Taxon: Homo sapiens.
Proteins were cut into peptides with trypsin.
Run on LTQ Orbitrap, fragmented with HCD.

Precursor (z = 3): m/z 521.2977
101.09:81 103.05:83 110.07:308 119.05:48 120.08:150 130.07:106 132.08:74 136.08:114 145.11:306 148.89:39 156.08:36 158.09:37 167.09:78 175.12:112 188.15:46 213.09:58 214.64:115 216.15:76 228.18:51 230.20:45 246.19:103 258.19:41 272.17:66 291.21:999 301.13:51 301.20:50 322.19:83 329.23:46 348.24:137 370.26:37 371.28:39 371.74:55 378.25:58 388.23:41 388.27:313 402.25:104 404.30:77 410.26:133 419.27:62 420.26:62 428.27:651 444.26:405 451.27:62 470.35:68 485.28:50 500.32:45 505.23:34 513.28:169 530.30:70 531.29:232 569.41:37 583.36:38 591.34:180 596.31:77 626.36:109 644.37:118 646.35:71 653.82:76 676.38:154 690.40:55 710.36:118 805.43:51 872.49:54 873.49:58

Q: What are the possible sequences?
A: (+144.10)-ALN(+0.98)SIIDVYHK(+144.10)
How sure: 0.99

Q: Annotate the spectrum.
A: 291.21: y1, 428.27: y2, 444.26: b3, 110.07: Imm-H, 145.11: tag ion, 531.29: b4, 591.34: y3, 513.28: b4-H2O, 410.26: y2-H2O, 644.37: b5, 214.64: y2^2+, 136.08: Imm-Y, 626.36: b5-H2O, 216.15: b1, 873.49: b7 isotope, 690.40: y4, 872.49: b7, 805.43: y5, 301.13: int. YH, 329.23: b2, 188.15: a1

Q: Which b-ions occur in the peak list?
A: b1, b2, b3, b4, b5 and b7.

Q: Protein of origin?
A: Protein S100-A8 (S100A8, P05109), residues 8 to 18.